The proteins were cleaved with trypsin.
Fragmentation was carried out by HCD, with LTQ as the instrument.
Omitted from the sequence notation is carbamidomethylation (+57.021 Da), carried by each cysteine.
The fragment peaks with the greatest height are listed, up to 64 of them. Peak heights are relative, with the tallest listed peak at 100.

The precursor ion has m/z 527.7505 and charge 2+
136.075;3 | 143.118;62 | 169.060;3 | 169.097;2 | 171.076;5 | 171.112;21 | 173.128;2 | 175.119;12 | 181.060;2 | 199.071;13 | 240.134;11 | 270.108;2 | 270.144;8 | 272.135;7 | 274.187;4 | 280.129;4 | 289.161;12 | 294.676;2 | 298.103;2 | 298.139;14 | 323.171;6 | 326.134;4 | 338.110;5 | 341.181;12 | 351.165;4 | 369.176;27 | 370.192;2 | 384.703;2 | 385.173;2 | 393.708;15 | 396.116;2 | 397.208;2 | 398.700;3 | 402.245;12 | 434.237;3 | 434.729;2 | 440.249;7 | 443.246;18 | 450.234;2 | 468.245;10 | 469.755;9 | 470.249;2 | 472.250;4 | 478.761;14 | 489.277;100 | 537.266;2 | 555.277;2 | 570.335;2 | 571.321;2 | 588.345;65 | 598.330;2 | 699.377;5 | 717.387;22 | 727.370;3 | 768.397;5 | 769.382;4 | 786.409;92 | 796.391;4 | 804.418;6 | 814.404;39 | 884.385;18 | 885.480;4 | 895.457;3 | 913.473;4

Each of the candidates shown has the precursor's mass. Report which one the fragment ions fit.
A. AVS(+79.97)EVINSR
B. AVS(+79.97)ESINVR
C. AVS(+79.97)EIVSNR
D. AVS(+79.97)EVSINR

D (AVS(+79.97)EVSINR). For the b and y ions, the match counts are 8 for A, 8 for B, 8 for C and 10 for D.

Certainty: confident
Peak assignments: 175.119 [y1] | 289.161 [y2] | 402.245 [y3] | 489.277 [y4] | 588.345 [y5] | 294.676 [y5(2+)] | 717.387 [y6] | 884.385 [y7] | 171.112 [b2] | 338.110 [b3] | 272.135 [y2-NH3] | 472.250 [y4-NH3] | 570.335 [y5-H2O] | 571.321 [y5-NH3] | 699.377 [y6-H2O] | 786.409 [y7-H3PO4] | 393.708 [y7-H3PO4(2+)] | 885.480 [y8-H3PO4] | 443.246 [y8-H3PO4(2+)] | 240.134 [b3-H3PO4] | 369.176 [b4-H3PO4] | 468.245 [b5-H3PO4] | 555.277 [b6-H3PO4] | 143.118 [a2] | 478.761 [precursor-H3PO4(2+)] | 396.116 [int VS(+79.97)E]